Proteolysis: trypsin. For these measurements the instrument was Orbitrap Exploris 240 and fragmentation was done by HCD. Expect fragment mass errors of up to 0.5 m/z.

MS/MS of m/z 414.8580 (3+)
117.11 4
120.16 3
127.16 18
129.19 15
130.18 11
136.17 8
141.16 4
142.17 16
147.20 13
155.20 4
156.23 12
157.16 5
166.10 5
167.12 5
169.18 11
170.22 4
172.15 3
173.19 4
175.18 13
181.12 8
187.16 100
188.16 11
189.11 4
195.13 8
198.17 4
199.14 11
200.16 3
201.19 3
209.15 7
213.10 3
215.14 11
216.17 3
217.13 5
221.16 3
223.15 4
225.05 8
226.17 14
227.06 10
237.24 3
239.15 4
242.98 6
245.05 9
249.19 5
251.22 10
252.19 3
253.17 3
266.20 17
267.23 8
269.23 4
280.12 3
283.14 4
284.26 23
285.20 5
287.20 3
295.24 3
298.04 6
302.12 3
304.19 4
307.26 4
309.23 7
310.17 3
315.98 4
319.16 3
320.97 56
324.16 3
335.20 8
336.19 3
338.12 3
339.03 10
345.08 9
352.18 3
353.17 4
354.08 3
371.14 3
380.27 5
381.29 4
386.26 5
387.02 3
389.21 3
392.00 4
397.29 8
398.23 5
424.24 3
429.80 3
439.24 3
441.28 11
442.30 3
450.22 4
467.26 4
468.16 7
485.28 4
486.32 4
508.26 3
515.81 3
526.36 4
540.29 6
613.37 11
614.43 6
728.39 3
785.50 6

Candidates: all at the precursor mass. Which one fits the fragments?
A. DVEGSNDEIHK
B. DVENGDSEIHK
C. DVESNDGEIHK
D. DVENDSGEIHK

B, that is, DVENGDSEIHK. Matched b and y ions per candidate: 9 for A, 12 for B, 8 for C and 10 for D.

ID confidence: 99%
Peak assignments:
mz,ion
147.20,y1
284.26,y2
397.29,y3
526.36,y4
613.37,y5
728.39,y6
785.50,y7
215.14,b2
129.19,y1-H2O
266.20,y2-H2O
187.16,a2
441.28,b4-NH3 or y8-H2O++